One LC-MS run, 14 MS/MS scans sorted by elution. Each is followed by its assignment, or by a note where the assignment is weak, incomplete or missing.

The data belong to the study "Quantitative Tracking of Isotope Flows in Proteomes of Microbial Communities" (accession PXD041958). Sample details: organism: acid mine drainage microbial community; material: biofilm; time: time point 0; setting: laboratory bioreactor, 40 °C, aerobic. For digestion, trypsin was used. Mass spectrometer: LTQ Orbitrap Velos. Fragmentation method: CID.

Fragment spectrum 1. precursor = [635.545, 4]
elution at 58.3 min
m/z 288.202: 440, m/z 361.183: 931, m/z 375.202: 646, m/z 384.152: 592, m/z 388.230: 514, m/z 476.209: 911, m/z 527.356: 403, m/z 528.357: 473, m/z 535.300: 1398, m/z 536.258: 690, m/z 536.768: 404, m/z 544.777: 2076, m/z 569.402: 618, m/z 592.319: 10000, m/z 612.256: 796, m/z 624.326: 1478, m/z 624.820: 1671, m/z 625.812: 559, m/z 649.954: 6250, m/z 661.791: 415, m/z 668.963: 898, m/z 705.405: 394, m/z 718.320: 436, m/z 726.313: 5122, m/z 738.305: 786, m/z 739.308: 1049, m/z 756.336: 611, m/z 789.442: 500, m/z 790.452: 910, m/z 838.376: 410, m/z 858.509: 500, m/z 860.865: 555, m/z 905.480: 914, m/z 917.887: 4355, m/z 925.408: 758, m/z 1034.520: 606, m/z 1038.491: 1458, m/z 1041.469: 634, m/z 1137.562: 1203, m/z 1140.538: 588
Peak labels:
- 384.152: internal PGDN
- 388.230: y3
- 535.300: y4
- 544.777: y10(2+)
- 592.319: y5
- 612.256: b17(3+)
- 649.954: b18(3+)
- 661.791: b12(2+)
- 668.963: b19(3+)
- 705.405: y6
- 726.313: b13(2+)
- 860.865: b16(2+)
- 917.887: b17(2+)
Proposed sequence: SIEEHHTAMQSAEPGDNIGFNVR (0.90)
Intensity explained: 62% | Cleavages seen: 7 of 22 | Neutral mass: 2538.151 Da

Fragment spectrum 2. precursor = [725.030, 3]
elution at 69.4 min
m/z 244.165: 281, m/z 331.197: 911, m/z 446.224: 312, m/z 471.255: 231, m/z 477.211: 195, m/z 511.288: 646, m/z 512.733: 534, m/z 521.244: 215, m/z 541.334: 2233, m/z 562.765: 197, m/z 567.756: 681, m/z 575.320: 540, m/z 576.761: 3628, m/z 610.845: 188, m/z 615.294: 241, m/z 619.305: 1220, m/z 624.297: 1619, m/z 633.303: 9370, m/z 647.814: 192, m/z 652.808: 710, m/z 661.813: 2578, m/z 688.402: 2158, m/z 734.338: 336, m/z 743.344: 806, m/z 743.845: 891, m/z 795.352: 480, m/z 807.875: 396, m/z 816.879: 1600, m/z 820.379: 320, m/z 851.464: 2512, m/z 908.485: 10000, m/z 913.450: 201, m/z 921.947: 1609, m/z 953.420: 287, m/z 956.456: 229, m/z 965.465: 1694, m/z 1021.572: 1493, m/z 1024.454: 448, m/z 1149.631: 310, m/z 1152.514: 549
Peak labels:
- 244.165: y2
- 331.197: y3
- 446.224: b4
- 477.211: b9(2+)
- 511.288: y9(2+)
- 512.733: b10(2+)
- 541.334: y5
- 567.756: b11-H2O(2+)
- 575.320: y10(2+)
- 576.761: b11(2+)
- 624.297: b12-H2O(2+)
- 633.303: b12(2+)
- 652.808: b13-H2O(2+)
- 661.813: b13(2+)
- 688.402: y6
- 734.338: b14-H2O(2+)
- 743.344: b14(2+)
- 743.845: b14(2+) M+1
- 795.352: b7
- 807.875: b15-H2O(2+)
- 816.879: b15(2+)
- 851.464: y7
- 908.485: y8
- 921.947: b17(2+)
- 953.420: b9
- 956.456: b18-H2O(2+)
- 965.465: b18(2+)
- 1021.572: y9
- 1024.454: b10
- 1149.631: y10
- 1152.514: b11
Proposed sequence: TSEKEGYSAAQIGYFPISPK (0.99)
Intensity explained: 94% | Cleavages seen: 11 of 19 | Neutral mass: 2172.068 Da

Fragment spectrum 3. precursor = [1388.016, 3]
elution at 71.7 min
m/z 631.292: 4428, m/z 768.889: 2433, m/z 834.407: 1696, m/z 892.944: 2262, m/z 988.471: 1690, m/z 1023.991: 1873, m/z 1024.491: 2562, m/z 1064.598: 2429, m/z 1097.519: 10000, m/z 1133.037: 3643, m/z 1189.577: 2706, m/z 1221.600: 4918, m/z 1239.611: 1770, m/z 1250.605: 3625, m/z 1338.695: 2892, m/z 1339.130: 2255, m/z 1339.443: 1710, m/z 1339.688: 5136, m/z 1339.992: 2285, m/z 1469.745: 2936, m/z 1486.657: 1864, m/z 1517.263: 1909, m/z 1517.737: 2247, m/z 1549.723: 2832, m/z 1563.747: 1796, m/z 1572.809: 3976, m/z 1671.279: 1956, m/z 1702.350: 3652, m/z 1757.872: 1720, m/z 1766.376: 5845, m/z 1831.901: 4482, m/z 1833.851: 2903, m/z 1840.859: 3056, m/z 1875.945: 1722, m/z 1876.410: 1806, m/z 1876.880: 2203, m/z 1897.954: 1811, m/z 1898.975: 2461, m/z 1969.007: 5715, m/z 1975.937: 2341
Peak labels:
- 631.292: y6
- 768.889: b15-H2O(2+)
- 834.407: b16-H2O(2+)
- 892.944: b17(2+)
- 1064.598: b10
- 1097.519: y21(2+)
- 1133.037: y22(2+)
- 1189.577: y23(2+)
- 1338.695: b26(2+)
- 1486.657: y14
- 1549.723: y30(2+)
- 1572.809: b31(2+)
- 1757.872: b34-NH3(2+)
- 1766.376: b34(2+)
- 1831.901: y35(2+)
- 1840.859: y17
- 1897.954: b18
- 1969.007: b19
Proposed sequence: AIVESPPKLEGSNMTMVLAPANAPTRPAGKDEEEPSEVAE (0.60); else another sequence or form (0.40)
Neutral mass: 4161.026 Da

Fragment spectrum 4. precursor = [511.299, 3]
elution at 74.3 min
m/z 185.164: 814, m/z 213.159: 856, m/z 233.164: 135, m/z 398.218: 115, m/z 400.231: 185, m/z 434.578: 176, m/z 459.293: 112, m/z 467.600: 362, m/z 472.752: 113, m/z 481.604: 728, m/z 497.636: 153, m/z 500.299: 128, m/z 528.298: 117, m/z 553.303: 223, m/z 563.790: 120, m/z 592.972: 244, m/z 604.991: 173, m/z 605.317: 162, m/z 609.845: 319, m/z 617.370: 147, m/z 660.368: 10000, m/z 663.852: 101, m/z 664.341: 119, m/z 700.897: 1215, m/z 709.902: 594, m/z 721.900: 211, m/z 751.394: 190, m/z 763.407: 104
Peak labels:
- 185.164: a2
- 213.159: b2
- 398.218: b7-H2O(2+)
- 459.293: y4
- 528.298: b9-H2O(2+)
- 553.303: y9(2+)
- 609.845: y10(2+)
- 660.368: y11(2+)
- 700.897: y12-H2O(2+)
- 709.902: y12(2+)
Proposed sequence: IVTLDRDFIQIAK (0.90)
Intensity explained: 80% | Cleavages seen: 5 of 12 | Neutral mass: 1530.875 Da

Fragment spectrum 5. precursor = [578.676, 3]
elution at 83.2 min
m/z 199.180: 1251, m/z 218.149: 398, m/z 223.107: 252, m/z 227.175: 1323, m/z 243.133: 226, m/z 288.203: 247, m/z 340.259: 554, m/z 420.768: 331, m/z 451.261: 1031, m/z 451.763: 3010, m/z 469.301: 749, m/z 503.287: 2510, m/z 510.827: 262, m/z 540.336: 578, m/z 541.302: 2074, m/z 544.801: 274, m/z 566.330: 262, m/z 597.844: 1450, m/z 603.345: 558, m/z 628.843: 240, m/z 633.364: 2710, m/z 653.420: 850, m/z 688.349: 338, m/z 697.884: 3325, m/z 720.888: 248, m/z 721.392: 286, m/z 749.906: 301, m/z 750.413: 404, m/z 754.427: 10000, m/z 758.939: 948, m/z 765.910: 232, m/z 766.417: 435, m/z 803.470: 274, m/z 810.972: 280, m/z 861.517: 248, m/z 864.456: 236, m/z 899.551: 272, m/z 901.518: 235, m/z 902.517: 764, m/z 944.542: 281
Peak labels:
- 199.180: a2
- 218.149: y2
- 227.175: b2
- 243.133: internal LE
- 340.259: b3
- 469.301: b4
- 503.287: y14(3+)
- 540.336: b5
- 541.302: y10(2+)
- 597.844: y11(2+)
- 633.364: y12(2+)
- 653.420: b6
- 697.884: y13(2+)
- 754.427: y14(2+)
- 758.939: b14(2+)
- 810.972: y15(2+)
Proposed sequence: LLLEALPGLEVRPDAK (0.90)
Intensity explained: 73% | Cleavages seen: 7 of 15 | Neutral mass: 1733.006 Da

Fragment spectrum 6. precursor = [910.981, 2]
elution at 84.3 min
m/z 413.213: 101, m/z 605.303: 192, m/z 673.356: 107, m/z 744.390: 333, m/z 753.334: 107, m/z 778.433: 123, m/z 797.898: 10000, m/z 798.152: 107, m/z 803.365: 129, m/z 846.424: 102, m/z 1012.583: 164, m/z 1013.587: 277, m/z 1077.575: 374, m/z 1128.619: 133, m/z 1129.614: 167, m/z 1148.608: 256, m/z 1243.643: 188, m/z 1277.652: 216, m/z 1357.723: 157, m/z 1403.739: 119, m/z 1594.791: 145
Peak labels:
- 605.303: y5
- 673.356: b6
- 744.390: b7
- 797.898: y14(2+)
- 1077.575: y9
- 1148.608: y10
- 1277.652: y11
- 1594.791: y14
Proposed sequence: LIPGYEAPVYISWANK (0.90)
Intensity explained: 86% | Cleavages seen: 5 of 15 | Neutral mass: 1819.947 Da

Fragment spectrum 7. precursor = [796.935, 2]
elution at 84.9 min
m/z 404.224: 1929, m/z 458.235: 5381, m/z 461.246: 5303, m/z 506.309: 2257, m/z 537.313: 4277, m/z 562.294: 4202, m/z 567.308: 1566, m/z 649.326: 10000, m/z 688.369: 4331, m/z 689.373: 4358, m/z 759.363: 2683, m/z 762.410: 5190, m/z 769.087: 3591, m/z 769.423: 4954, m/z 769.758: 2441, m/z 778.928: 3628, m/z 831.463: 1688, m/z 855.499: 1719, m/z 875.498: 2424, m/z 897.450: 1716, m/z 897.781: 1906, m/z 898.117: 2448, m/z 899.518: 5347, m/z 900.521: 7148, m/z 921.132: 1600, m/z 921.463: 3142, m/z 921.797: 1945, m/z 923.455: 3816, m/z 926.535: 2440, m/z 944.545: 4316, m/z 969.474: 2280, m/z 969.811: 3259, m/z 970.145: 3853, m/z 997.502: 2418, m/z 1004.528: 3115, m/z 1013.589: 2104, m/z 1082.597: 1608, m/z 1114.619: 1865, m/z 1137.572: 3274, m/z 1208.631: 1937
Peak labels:
- 404.224: y4
- 461.246: y5
- 562.294: y6
- 567.308: y11-H2O(2+)
- 649.326: y7
- 762.410: y8
- 831.463: b8
- 875.498: y9
- 926.535: b9-H2O
- 944.545: b9
- 1004.528: y10
- 1114.619: b11-H2O
- 1208.631: y12
Proposed sequence: LASLGFEILSTGGTAR (0.99)
Intensity explained: 34% | Cleavages seen: 8 of 15 | Neutral mass: 1591.855 Da

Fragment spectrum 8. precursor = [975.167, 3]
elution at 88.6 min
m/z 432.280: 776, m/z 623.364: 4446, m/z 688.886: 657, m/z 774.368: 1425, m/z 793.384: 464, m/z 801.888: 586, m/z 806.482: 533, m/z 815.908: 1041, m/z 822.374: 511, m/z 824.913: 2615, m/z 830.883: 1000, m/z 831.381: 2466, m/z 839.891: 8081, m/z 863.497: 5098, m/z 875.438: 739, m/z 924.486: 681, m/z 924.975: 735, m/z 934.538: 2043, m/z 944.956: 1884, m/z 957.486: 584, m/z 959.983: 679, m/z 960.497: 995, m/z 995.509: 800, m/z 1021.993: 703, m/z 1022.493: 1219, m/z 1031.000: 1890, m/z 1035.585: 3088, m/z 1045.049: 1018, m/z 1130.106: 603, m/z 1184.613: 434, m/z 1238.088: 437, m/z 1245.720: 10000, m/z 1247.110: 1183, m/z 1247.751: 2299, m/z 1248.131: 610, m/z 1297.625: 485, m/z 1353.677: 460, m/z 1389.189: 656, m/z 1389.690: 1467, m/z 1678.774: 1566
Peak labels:
- 432.280: y4
- 623.364: y12(2+)
- 688.886: y13(2+)
- 774.368: b14(2+)
- 806.482: y7
- 830.883: b15-H2O(2+)
- 831.381: b15-NH3(2+)
- 839.891: b15(2+)
- 863.497: y8
- 934.538: y9
- 944.956: b17(2+)
- 1021.993: b19-H2O(2+)
- 1022.493: b19-NH3(2+)
- 1031.000: b19(2+)
- 1035.585: y10
- 1238.088: b23-NH3(2+)
- 1245.720: y12
- 1353.677: b25(2+)
- 1389.189: b26(2+)
- 1389.690: b26(2+) M+1
- 1678.774: b15
Proposed sequence: TTAGNFKVQLDEENMPITAGNFITLAK (0.90)
Intensity explained: 75% | Cleavages seen: 9 of 26 | Neutral mass: 2922.479 Da

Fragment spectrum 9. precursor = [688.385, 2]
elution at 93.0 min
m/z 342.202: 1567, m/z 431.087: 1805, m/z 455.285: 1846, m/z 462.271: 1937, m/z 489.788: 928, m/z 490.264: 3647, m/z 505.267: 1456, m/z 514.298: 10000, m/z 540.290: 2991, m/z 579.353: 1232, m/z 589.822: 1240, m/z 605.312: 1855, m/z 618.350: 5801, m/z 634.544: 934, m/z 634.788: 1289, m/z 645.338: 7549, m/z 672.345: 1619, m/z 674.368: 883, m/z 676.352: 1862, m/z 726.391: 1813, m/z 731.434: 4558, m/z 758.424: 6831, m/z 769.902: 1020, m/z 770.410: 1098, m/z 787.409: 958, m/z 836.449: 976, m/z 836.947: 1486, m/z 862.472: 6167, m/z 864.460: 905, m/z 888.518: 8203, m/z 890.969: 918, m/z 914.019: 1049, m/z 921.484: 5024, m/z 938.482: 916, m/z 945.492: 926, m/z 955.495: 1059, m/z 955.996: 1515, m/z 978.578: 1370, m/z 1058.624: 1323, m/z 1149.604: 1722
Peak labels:
- 342.202: b3
- 455.285: b4
- 505.267: internal IDLY
- 514.298: y4
- 618.350: b5
- 645.338: y5
- 731.434: b6
- 758.424: y6
- 862.472: b7
- 921.484: y7
- 1149.604: y9
Proposed sequence: IIDLYIMPELR (0.99)
Intensity explained: 52% | Cleavages seen: 6 of 10 | Neutral mass: 1374.755 Da

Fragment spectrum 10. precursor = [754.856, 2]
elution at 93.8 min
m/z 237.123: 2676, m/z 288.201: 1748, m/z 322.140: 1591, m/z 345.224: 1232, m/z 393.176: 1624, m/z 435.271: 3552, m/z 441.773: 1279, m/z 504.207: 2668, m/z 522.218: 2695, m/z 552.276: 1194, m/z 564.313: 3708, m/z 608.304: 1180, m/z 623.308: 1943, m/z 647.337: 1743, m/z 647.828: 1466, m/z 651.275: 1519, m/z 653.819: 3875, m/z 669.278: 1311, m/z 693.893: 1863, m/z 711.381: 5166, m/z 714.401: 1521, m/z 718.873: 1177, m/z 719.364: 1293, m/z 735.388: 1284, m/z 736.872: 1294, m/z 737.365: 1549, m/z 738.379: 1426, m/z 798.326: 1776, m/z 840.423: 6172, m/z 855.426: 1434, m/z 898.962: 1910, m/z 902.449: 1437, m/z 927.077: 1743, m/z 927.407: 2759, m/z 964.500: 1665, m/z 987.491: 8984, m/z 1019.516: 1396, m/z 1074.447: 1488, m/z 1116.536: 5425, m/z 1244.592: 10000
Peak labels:
- 237.123: a2
- 288.201: y2
- 322.140: b3
- 393.176: b4
- 435.271: y3
- 504.207: b5-H2O
- 522.218: b5
- 564.313: y4
- 651.275: b6-H2O
- 711.381: y5
- 798.326: b7
- 840.423: y6
- 987.491: y7
- 1074.447: b9
- 1116.536: y8
- 1244.592: y10
Proposed sequence: TYGAEFEFEFLR (0.99)
Intensity explained: 61% | Cleavages seen: 9 of 11 | Neutral mass: 1507.697 Da

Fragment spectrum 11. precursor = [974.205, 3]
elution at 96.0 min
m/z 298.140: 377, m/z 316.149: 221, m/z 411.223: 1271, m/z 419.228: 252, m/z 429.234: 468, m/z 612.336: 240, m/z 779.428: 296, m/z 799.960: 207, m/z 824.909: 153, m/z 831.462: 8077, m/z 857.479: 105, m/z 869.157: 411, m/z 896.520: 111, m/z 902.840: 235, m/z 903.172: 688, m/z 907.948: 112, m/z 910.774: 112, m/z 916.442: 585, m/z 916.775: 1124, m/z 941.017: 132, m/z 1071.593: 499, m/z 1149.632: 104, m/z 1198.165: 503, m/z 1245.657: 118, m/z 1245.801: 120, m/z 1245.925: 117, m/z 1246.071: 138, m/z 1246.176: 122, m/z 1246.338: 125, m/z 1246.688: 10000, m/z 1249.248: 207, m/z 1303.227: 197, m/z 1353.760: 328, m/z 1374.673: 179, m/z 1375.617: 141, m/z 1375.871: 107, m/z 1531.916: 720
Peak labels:
- 298.140: b3-H2O
- 316.149: b3
- 411.223: b4-H2O
- 429.234: b4
- 612.336: y6
- 779.428: b8
- 799.960: y15(2+)
- 857.479: y16(2+)
- 869.157: y25(3+)
- 902.840: y26(3+)
- 903.172: y26(3+) M+1
- 1071.593: y20(2+)
- 1149.632: y22(2+)
- 1198.165: y23(2+)
- 1246.688: y24(2+)
- 1303.227: y25(2+)
- 1353.760: y26(2+)
Proposed sequence: DVTLPPGVTVLDDPNTVILHVIPPKAEA (0.90)
Intensity explained: 56% | Cleavages seen: 9 of 27 | Neutral mass: 2919.593 Da

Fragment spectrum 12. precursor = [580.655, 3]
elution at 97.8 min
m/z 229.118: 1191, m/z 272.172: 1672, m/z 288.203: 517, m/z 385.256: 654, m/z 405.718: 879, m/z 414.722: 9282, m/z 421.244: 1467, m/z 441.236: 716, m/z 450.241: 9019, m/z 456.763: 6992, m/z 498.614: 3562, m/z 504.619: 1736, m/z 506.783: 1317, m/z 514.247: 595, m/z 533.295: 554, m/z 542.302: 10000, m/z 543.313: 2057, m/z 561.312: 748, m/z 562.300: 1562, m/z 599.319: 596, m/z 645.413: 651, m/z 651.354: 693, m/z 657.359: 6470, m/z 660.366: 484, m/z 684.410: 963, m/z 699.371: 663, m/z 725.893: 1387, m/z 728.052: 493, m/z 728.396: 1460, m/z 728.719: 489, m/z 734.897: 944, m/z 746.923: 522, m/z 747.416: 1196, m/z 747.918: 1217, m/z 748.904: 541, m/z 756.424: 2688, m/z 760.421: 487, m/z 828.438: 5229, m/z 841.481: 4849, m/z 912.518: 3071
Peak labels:
- 229.118: b2
- 272.172: y2
- 385.256: y3
- 405.718: y8-H2O(2+)
- 414.722: y8(2+)
- 421.244: b4-H2O
- 441.236: y9-H2O(2+)
- 450.241: y9(2+)
- 504.619: y15(3+)
- 506.783: y10(2+)
- 533.295: y11-H2O(2+)
- 542.302: y11(2+)
- 651.354: y13(2+)
- 657.359: b6
- 728.396: b7
- 747.416: y15-H2O(2+)
- 747.918: y15-H2O(2+) M+1
- 756.424: y15(2+)
- 828.438: y8
- 841.481: b8
- 912.518: b9
Proposed sequence: LDPIFAALAPGMGTIPR (0.99)
Intensity explained: 73% | Cleavages seen: 8 of 16 | Neutral mass: 1738.943 Da

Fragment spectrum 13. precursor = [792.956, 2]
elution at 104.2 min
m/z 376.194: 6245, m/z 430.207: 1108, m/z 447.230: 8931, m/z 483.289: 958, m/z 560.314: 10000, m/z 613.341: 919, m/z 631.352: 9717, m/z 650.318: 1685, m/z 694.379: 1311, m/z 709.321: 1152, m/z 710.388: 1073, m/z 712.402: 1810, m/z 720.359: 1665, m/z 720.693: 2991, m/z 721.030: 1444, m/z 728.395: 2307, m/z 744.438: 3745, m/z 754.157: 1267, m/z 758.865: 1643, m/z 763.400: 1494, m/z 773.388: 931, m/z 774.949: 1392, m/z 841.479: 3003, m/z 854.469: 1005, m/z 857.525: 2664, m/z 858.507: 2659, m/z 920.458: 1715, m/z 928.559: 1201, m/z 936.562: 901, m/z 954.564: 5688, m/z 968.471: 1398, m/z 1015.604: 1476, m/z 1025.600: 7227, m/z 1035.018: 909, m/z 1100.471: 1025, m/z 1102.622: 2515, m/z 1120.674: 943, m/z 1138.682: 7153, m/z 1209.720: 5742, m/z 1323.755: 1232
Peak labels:
- 376.194: y3
- 430.207: y4-NH3
- 447.230: y4
- 483.289: b6
- 560.314: y5
- 613.341: y6-H2O
- 631.352: y6
- 710.388: b9-H2O
- 728.395: b9
- 744.438: y7
- 841.479: b10
- 857.525: y8
- 928.559: y9
- 936.562: b11-H2O
- 954.564: b11
- 1025.600: b12
- 1102.622: y11
- 1120.674: b13-H2O
- 1138.682: b13
- 1209.720: b14
- 1323.755: b15
Proposed sequence: AGLAAVSSALLALANSR (0.99)
Intensity explained: 74% | Cleavages seen: 9 of 16 | Neutral mass: 1583.897 Da

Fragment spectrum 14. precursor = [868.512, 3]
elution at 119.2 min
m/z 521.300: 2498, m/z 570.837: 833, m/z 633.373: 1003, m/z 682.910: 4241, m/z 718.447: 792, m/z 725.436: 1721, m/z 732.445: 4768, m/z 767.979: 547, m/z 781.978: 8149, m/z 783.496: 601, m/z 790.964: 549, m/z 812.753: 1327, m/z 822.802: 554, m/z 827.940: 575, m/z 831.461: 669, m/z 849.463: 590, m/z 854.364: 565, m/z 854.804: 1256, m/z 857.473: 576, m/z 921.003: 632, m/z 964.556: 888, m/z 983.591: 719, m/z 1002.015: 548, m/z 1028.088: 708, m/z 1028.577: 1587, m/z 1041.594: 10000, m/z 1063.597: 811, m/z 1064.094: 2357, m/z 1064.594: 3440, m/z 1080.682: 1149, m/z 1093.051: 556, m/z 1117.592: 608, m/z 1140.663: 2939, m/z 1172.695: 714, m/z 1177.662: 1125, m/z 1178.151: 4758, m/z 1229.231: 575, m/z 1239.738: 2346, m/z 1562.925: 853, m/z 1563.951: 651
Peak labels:
- 521.300: y9(2+)
- 570.837: y10(2+)
- 633.373: b12(2+)
- 682.910: b13(2+)
- 732.445: b14(2+)
- 781.978: b15(2+)
- 831.461: y7
- 964.556: b9-NH3
- 1041.594: y9
- 1080.682: b10
- 1140.663: y10
- 1172.695: b22(2+)
- 1229.231: b23(2+)
- 1239.738: y11
- 1562.925: b15
Proposed sequence: VILKDLADIVGQVVVPIQNVTELK (0.90)
Intensity explained: 60% | Cleavages seen: 8 of 23 | Neutral mass: 2602.514 Da